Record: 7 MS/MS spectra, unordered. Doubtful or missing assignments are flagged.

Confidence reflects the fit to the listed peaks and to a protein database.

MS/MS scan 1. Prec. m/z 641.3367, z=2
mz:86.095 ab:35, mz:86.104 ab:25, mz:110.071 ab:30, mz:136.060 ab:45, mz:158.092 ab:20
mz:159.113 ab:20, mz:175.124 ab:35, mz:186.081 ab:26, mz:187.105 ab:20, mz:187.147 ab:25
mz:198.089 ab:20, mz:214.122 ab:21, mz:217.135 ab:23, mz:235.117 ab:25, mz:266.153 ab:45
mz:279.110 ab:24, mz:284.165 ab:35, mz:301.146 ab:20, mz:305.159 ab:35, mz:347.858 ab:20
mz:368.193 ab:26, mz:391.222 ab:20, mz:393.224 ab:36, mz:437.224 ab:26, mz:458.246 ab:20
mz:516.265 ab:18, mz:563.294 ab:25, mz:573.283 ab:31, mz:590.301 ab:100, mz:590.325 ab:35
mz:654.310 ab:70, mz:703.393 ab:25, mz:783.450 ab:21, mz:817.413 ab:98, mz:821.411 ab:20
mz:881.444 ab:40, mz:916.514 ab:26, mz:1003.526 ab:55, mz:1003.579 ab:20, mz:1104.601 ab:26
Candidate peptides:
* ITSVNIGGM(+15.99)AFR [possible, 45%]
Observed mass: 1280.659 Da
Fragment assignments: 590.301 y6-CH4SO; 654.310 y6; 1003.526 y10-CH4SO; 881.444 y8; 393.224 y3; 86.095 L/I immonium; 284.165 b3-H2O; 305.159 y2-NH3; 187.147 a2; 703.393 y7-CH4SO; 158.092 y1-NH3

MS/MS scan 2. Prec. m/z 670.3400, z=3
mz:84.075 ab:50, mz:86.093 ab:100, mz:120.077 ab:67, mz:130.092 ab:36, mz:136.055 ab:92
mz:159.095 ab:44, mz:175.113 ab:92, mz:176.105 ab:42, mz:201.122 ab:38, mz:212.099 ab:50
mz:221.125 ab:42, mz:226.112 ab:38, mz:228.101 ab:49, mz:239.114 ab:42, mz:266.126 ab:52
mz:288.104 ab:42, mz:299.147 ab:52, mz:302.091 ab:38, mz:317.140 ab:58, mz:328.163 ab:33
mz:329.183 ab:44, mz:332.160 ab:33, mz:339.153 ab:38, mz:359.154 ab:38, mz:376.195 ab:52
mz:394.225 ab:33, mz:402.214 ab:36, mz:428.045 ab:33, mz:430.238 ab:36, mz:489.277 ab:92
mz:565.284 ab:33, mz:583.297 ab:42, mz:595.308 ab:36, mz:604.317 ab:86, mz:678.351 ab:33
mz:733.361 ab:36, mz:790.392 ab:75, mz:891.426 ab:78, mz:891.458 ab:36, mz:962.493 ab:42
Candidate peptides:
* FTTSQLIQQATGEDLNSR [probable, 90%]
PTMs: none
Intensity explained: 23%
Observed mass: 2007.998 Da
Residues whose order the peaks leave open: F1-L6, I7-A10, T11-G12, N16-R18
Fragment assignments: 489.277 y4; 604.317 y5; 891.426 y8; 376.195 y3; 221.125 a2; 733.361 y6; 332.160 b3-H2O; 678.351 b6

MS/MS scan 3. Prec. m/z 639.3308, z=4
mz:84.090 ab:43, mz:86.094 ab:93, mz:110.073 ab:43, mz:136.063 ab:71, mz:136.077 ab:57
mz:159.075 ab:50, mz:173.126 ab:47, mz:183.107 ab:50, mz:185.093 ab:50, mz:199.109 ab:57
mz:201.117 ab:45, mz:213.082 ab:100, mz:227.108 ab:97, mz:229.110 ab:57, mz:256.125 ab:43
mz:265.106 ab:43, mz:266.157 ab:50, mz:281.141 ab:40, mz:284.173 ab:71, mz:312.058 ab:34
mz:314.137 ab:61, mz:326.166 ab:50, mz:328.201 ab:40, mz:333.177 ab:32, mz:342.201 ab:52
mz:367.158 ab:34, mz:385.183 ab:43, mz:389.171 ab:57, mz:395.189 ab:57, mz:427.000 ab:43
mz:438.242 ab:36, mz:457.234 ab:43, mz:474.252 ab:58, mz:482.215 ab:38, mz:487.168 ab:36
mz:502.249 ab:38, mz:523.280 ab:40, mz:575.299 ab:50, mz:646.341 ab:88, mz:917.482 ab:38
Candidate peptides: no peptide assigned
Observed mass: 2553.294 Da

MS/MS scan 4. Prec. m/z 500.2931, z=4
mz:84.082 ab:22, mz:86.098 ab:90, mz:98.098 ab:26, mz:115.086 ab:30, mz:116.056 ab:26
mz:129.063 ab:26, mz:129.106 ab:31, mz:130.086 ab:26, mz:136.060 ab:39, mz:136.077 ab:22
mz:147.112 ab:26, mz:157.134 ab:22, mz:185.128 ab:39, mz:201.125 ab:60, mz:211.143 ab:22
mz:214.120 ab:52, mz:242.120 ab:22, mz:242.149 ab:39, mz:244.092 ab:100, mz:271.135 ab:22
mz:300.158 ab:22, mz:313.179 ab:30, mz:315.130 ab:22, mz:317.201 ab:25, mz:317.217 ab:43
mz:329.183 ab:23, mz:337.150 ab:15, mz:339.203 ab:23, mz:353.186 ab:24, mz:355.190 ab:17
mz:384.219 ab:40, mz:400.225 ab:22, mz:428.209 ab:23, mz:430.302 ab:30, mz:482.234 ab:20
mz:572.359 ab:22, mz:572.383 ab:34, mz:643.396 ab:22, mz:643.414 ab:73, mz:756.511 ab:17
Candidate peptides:
* LQSTPEIALLQSRMILGK [possible, 45%]
Observed mass: 1997.143 Da
Fragment assignments: 86.098 L/I immonium; 317.217 y3; 242.149 b2; 430.302 y4; 130.086 y1-NH3; 147.112 y1; 329.183 b3; 84.082 K-NH3 immonium

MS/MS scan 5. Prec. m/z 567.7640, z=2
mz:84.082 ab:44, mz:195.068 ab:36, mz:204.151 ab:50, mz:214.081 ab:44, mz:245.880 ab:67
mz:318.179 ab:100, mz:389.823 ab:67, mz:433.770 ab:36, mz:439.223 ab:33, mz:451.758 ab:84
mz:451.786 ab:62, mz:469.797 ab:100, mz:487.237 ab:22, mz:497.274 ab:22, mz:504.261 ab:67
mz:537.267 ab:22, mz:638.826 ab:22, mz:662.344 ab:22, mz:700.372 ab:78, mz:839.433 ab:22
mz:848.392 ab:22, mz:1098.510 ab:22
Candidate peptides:
* SAM(+15.99)EPVWNGK [possible, 55%]
Observed mass: 1133.513 Da
Fragment assignments: 318.179 y3; 700.372 y6; 504.261 y4; 84.082 K-NH3 immonium; 487.237 y4-NH3

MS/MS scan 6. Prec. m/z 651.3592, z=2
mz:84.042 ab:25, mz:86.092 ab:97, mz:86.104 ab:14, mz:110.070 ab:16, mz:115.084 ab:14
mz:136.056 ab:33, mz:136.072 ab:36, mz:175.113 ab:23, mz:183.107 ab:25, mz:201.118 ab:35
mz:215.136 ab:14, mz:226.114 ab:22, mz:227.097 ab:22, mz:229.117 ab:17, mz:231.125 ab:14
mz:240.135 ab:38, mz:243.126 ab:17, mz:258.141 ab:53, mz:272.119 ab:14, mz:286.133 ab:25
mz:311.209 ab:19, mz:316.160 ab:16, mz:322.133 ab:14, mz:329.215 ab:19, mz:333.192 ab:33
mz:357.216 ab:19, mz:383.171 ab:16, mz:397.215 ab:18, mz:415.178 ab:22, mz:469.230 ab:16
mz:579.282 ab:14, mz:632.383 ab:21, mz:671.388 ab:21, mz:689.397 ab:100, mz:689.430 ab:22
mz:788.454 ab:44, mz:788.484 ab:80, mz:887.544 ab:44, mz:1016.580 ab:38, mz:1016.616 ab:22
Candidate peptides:
* DLGEDVEKKIR [unlikely, 25%]
Observed mass: 1300.704 Da
Fragment assignments: 258.141 a3; 887.544 y7; 1016.580 y8; 415.178 b4; 229.117 b2

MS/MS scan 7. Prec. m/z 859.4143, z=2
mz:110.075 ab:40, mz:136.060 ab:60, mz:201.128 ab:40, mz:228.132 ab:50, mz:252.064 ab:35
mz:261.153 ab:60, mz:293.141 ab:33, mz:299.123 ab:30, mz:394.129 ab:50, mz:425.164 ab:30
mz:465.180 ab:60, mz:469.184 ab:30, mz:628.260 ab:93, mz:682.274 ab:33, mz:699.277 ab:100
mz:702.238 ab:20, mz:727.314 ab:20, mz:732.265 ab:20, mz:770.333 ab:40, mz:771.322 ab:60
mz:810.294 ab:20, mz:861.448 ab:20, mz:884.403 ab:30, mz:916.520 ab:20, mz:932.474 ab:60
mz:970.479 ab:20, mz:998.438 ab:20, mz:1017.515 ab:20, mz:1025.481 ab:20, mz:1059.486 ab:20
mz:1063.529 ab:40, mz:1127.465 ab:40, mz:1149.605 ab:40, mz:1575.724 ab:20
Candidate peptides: unassigned
Observed mass: 1716.814 Da

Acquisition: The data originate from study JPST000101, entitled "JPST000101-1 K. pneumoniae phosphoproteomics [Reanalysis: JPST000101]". Source species: Klebsiella pneumoniae. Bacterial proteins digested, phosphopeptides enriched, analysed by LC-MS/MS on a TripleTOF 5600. Proteolysis: trypsin. These spectra were measured on TripleTOF 5600.